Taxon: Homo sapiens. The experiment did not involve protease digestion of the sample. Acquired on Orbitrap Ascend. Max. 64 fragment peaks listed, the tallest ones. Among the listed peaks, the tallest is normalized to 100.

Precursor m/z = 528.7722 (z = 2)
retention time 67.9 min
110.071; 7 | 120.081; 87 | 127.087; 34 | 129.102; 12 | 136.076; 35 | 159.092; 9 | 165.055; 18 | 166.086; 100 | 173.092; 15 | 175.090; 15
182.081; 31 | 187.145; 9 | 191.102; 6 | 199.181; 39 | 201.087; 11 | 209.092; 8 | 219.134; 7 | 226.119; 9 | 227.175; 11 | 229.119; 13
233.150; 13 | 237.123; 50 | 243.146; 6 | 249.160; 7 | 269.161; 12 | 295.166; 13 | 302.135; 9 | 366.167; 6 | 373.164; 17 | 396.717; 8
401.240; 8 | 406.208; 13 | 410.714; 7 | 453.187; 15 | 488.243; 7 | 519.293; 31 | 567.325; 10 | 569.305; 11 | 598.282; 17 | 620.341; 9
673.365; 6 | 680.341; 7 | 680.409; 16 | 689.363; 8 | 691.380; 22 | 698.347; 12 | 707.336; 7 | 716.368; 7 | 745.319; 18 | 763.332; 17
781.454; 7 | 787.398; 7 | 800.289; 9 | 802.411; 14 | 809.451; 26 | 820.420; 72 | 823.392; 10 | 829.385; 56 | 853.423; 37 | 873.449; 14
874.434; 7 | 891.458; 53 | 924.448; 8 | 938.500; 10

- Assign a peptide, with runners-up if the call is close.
  NKYLTAEAF (confidence 0.99)

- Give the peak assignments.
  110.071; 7 none | 120.081; 87 imm. F | 127.087; 34 none | 129.102; 12 none | 136.076; 35 imm. Y | 159.092; 9 none | 165.055; 18 none | 166.086; 100 y1 | 173.092; 15 internal-TA | 175.090; 15 none
182.081; 31 none | 187.145; 9 none | 191.102; 6 none | 199.181; 39 none | 201.087; 11 internal-AE | 209.092; 8 none | 219.134; 7 none | 226.119; 9 b2-NH3 | 227.175; 11 none | 229.119; 13 none
233.150; 13 none | 237.123; 50 y2 | 243.146; 6 b2 | 249.160; 7 none | 269.161; 12 none | 295.166; 13 none | 302.135; 9 internal-TAE | 366.167; 6 y3 | 373.164; 17 none | 396.717; 8 none
401.240; 8 none | 406.208; 13 b3 | 410.714; 7 b7 2+ | 453.187; 15 none | 488.243; 7 none | 519.293; 31 b4 | 567.325; 10 none | 569.305; 11 none | 598.282; 17 none | 620.341; 9 b5
673.365; 6 b6-H2O | 680.341; 7 none | 680.409; 16 none | 689.363; 8 none | 691.380; 22 b6 | 698.347; 12 none | 707.336; 7 none | 716.368; 7 none | 745.319; 18 none | 763.332; 17 none
781.454; 7 none | 787.398; 7 none | 800.289; 9 none | 802.411; 14 b7-H2O | 809.451; 26 none | 820.420; 72 b7 | 823.392; 10 none | 829.385; 56 none | 853.423; 37 none | 873.449; 14 b8-H2O
874.434; 7 b8-NH3 | 891.458; 53 b8 | 924.448; 8 none | 938.500; 10 none

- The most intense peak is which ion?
  The annotation at m/z 166.086 is y1, which stands for the last residue (F), charge 1+.